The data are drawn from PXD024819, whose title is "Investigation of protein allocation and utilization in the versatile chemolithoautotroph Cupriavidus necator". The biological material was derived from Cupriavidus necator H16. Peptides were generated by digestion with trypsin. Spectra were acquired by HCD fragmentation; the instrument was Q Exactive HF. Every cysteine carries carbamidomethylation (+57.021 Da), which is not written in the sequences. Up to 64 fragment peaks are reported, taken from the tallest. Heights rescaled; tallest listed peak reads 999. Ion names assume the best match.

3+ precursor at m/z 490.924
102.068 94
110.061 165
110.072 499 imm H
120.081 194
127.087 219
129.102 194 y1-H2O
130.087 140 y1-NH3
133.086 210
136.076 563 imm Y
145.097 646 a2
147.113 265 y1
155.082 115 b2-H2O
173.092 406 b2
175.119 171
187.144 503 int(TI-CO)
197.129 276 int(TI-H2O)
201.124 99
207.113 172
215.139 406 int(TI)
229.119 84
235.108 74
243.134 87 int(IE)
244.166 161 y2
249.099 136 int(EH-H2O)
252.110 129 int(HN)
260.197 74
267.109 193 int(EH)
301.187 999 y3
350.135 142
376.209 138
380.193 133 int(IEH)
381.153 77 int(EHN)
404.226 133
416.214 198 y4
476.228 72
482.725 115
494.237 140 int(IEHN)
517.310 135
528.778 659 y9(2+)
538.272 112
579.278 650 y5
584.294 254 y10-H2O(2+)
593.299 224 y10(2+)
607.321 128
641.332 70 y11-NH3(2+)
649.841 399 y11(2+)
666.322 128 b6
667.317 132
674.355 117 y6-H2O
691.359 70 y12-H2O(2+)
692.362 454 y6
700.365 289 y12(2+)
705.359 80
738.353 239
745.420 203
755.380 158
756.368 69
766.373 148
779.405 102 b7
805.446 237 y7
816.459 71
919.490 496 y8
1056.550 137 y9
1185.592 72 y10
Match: ATIEHNLLYDGPK
Conf.: secure
PTMs: none; Molecular formula: C66H103N17O21; Calculated monoisotopic mass: 1469.7514 Da; Bond coverage: 12 of 12; Source protein: Histidine--tRNA ligase (hisS, Q0K963); Protein positions: 112-124; Species: Cupriavidus necator